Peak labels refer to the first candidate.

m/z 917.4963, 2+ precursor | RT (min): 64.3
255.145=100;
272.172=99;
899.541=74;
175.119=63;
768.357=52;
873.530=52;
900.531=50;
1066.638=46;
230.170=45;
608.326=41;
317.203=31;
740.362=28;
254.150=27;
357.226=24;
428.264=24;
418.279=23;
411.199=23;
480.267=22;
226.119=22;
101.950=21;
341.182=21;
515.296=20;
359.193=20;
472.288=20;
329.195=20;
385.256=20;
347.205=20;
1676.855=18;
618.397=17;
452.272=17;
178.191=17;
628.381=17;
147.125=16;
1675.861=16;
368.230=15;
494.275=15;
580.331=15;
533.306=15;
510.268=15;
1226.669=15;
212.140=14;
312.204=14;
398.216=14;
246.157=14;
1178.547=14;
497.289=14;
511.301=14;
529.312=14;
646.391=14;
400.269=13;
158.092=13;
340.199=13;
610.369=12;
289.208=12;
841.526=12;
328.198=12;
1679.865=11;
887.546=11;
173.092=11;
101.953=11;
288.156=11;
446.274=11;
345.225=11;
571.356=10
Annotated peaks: 175.119 -> y1 | 345.225 -> y3 | 841.526 -> y8 | 1066.638 -> y10 | 1226.669 -> y11 | 317.203 -> b1 | 480.267 -> b2 | 608.326 -> b3 | 768.357 -> b4 | 1178.547 -> b8 | 158.092 -> y1-NH3 | 328.198 -> y3-NH3 | 289.208 -> a1 | 452.272 -> a2 | 580.331 -> a3 | 740.362 -> a4 | 411.199 -> int. PQGQ | 510.268 -> int. PQGQV | 230.170 -> cleaved tag
Top candidate: [+229.1629]-SYQC[+57.0215]PQGQVIVAVR
ID confidence: 0.99
Chemical formula: C77[13C]4H133N22[15N]O23S; Monoisotopic mass: 1832.9770 Da; Precursor mass error: +0.6 ppm; Explained intensity: 32%; Cleavages seen: 8 of 13; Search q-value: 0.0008; Protein: Dermatopontin (DPT, Q07507); Precursor neutral mass: 1832.978 Da

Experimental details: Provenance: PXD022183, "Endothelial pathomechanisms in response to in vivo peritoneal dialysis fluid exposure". Origin (species): Homo sapiens. The proteins underwent trypsin digestion. MS instrument: Q Exactive | fragmentation: HCD.